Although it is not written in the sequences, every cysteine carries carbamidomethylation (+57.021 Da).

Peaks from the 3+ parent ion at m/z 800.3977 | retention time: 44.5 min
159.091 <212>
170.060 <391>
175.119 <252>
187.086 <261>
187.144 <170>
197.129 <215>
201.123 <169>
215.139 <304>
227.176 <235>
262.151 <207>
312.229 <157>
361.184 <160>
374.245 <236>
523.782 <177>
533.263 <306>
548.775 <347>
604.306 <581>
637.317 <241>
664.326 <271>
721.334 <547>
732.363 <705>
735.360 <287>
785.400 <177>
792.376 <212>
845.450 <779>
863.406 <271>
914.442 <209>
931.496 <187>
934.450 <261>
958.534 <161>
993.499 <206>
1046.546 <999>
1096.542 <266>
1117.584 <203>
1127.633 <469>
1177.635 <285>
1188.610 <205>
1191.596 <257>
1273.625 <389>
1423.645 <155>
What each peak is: 845.450 [y8] | 732.363 [y7] | 604.306 [y6] | 533.263 [y5] | 215.139 [b2] | 175.119 [y1] | 197.129 [b2-H2O] | 187.144 [a2] | 958.534 [y9] | 361.184 [y3] | 1423.645 [b13-H2O]
Possible sequences:
1) LTDGPYTSYDLNTLLQATAGER	0.90
Monoisotopic mass: 2398.1652 Da
Share of listed intensity explained: 31%
Bonds covered: 8 of 21
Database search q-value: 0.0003
Measured neutral mass: 2398.171 Da
Residues the ladder does not order: L1-T2, D3-T13, T18-A19, G20-E21
Probable second peptide in the scan: WTVQQAAELSVAAPTIASSLDSR (3+), giving 262.151 [y2] | 664.326 [y6] | 735.360 [y7] | 914.442 [b8] | 1046.546 [y10] | 1117.584 [y11]

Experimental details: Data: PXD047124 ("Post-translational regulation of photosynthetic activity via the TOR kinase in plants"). The analysed material came from Nicotiana benthamiana. The sample: material: leaf; treatment: biotin labelling; time: 2 h; extract: streptavidin enrichment of biotinylated proteins. Digestion was done with trypsin. The peptide ions were fragmented by HCD; the mass spectrometer was Q Exactive.